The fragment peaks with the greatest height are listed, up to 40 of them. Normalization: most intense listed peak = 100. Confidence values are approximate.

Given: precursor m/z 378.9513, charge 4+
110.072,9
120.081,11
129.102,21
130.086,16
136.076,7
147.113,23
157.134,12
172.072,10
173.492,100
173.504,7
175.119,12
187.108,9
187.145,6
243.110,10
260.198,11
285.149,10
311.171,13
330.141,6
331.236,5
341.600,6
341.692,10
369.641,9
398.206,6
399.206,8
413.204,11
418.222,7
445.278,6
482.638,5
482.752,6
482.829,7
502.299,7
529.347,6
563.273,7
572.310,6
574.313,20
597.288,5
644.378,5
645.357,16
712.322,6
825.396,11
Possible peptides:
  GKHC[+58.0055]ILDVSGNAIK (confidence 99%)
Modifications: carboxymethylation on C4
Chemical formula: C64H109N19O21S
Monoisotopic mass: 1511.7766 Da
Mass error: -0.3 ppm
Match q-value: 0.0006
Neutral mass: 1511.776 Da
Stretches of unproven order: G1-I5, L6-D7, V8-S9
Matched peaks: 110.072 (H immonium) | 129.102 (y1-H2O+) | 130.086 (y1-NH3+) | 147.113 (y1+) | 243.110 (GNA internal) | 260.198 (y2+) | 330.141 (SGNA internal) | 331.236 (y3+) | 413.204 (b7++) | 445.278 (y4+) | 502.299 (y5+) | 572.310 (y6-NH3+) | 597.288 (b5+) | 825.396 (b7+)

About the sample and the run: The analysed material came from Homo sapiens. Sample details: material: immortalized podocytes, streptavidin pulldown; treatment: BioID bait Rac1; genotype: wild type. Digest: trypsin. The mass spectrometer used for acquisition was Orbitrap Fusion.